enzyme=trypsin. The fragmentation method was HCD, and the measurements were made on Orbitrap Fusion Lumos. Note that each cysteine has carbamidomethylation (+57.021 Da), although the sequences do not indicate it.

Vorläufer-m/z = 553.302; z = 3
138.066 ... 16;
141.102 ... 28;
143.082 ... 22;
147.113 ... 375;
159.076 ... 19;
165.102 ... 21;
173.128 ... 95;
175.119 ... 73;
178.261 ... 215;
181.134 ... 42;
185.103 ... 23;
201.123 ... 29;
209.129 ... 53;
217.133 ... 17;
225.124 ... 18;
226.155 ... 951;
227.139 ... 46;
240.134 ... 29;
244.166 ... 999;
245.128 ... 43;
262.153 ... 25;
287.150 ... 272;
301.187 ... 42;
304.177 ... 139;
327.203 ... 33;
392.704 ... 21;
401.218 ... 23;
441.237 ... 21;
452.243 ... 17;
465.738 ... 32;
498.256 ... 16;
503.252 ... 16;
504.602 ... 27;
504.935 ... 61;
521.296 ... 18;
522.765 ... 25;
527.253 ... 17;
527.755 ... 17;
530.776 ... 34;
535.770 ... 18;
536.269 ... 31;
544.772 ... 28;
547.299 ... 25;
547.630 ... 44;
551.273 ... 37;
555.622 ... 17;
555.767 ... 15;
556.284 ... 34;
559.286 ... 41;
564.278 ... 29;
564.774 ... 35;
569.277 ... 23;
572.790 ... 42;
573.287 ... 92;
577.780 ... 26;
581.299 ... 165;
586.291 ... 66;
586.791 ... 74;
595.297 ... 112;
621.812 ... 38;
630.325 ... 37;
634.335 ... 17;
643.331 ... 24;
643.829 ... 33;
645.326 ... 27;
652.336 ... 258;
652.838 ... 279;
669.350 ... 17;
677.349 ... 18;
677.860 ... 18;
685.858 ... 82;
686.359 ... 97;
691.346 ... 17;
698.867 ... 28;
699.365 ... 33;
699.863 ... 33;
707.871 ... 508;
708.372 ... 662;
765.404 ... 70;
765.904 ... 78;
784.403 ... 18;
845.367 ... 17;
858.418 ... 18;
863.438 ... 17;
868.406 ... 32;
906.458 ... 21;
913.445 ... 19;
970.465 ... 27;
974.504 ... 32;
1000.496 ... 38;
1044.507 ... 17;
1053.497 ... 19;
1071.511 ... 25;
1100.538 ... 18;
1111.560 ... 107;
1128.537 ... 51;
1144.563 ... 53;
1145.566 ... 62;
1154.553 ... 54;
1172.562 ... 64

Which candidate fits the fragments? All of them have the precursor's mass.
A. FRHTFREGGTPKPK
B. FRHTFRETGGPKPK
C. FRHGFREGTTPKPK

Best fit: C
Matching b and y ions: 10 for A, 9 for B and 13 for C.

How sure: 0.99
Ions assigned: y1+ (147.113), y2-H2O+ (226.155), y2-NH3+ (227.139), y2+ (244.166), b2-NH3+ (287.150), b2+ (304.177), y6-H2O++ (327.203), b6-NH3++ (392.704), b6++ (401.218), b3+ (441.237), y12+++ (452.243), b7++ (465.738), b4+ (498.256), b9-H2O++ (535.770), b9++ (544.772), prec-H2O+++ (547.299), prec-NH3+++ (547.630), b10-H2O++ (586.291), b10-H2O++ isotope (586.791), b10++ (595.297), b11++ (643.829), b5+ (645.326), y12-NH3++ (669.350), y12++ (677.860), b12-H2O++ (698.867), b12-H2O++ isotope (699.365), b12-H2O++ 2nd isotope (699.863), b12++ (707.871), b12++ isotope (708.372), b6-NH3+ (784.403), b7-NH3+ (913.445), b8-NH3+ (970.465), b9-NH3+ (1071.511), b10-NH3+ (1172.562)